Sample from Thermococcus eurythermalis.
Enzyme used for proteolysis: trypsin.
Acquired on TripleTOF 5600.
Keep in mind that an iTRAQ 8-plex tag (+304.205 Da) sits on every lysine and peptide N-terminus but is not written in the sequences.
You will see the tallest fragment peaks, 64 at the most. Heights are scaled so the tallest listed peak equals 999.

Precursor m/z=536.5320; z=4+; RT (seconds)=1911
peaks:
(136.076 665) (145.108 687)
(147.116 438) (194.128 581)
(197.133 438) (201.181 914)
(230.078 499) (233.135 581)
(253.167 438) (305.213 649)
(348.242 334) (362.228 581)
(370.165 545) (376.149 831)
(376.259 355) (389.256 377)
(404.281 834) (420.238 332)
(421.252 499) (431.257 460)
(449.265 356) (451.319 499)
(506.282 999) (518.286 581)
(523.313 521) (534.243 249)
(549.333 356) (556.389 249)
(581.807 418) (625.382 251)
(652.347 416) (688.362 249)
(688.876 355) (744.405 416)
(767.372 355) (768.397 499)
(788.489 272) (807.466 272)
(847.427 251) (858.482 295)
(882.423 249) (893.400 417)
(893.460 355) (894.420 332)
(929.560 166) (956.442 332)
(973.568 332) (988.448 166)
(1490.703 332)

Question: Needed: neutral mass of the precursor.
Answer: Result 2142.099 Da; calc: (m/z − 1.00728) × 4.

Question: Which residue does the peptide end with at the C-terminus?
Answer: Arginine [R].

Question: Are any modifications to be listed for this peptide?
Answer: No.

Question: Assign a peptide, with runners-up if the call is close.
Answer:
- GSGFDNVIRPYDITER 0.99

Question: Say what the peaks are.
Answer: 518.286 [y4+] | 893.460 [y7+] | 581.807 [y9++] | 688.362 [y11++] | 1490.703 [y12+] | 362.228 [b1+] | 449.265 [b2+] | 506.282 [b3+] | 768.397 [b5+] | 882.423 [b6+] | 431.257 [b2-H2O+] | 421.252 [a2+] | 376.149 [int. PYD] | 136.076 [Imm-Y] | 305.213 [tag ion]

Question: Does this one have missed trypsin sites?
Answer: No, none.

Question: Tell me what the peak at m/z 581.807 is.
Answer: It is y9++ at m/z 581.807: the last 9 residues (IRPYDITER), charge 2+.

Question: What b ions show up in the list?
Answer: b1, b2, b3, b5 and b6.

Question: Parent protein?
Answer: ATPase (TEU_09565, A0A097QVR1), residues 206 to 221.